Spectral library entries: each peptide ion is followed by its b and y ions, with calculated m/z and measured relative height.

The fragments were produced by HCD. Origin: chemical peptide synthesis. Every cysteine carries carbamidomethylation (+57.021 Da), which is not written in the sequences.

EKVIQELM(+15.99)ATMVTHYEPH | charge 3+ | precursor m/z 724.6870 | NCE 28
156.077 63 y1
253.130 100 y2
258.145 28 b2
341.651 7 y5^2
357.213 60 b3
382.172 10 y3
392.175 17 y6^2
470.297 10 b4
494.263 7 b8^2
545.235 24 y4
682.294 17 y5
727.398 9 b6
783.342 28 y6
882.410 19 y7
960.466 10 b16^2
1013.451 13 y8
1114.499 10 y9
1185.536 18 y10

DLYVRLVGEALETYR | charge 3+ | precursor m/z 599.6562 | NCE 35
175.119 10 y1
229.118 15 b2
324.179 2 b5^2
338.182 4 y2
341.182 1 y5^2
376.701 1 y6^2
380.721 1 b6^2
392.182 3 b3
430.255 1 b7^2
439.230 18 y3
458.766 1 b8^2
491.250 1 b4
523.287 1 b9^2
568.273 33 y4
647.351 7 b5
653.859 10 y11^2
681.357 18 y5
703.394 34 y12^2
752.394 13 y6
760.435 7 b6
784.925 100 y13^2
841.467 1 y14^2
859.504 5 b7
881.436 2 y7
916.525 3 b8
938.458 15 y8
1037.526 2 y9
1045.568 10 b9
1116.605 10 b10
1150.610 1 y10
1229.689 1 b11

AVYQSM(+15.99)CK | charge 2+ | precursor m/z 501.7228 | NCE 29
147.113 20 y1
171.113 46 b2
307.143 22 y2
334.176 3 b3
335.138 4 y5^2
416.670 35 y6^2
454.179 6 y3
541.211 68 y4
669.269 35 y5
832.333 100 y6

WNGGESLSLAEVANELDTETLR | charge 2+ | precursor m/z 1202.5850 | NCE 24
175.119 14 y1
288.203 5 y2
301.130 7 b2
389.251 17 y3
518.293 12 y4
544.215 21 b5
619.341 32 y5
734.368 29 y6
744.331 17 b7
847.452 30 y7
944.447 17 b9
976.495 25 y8
1015.484 16 b10
1052.524 19 y20^2
1090.537 60 y9
1144.527 20 b11
1161.575 100 y10
1243.595 21 b12
1260.643 55 y11
1314.632 11 b13
1389.686 55 y12
1460.723 74 y13
1573.807 30 y14
1660.839 43 y15
1773.923 7 y16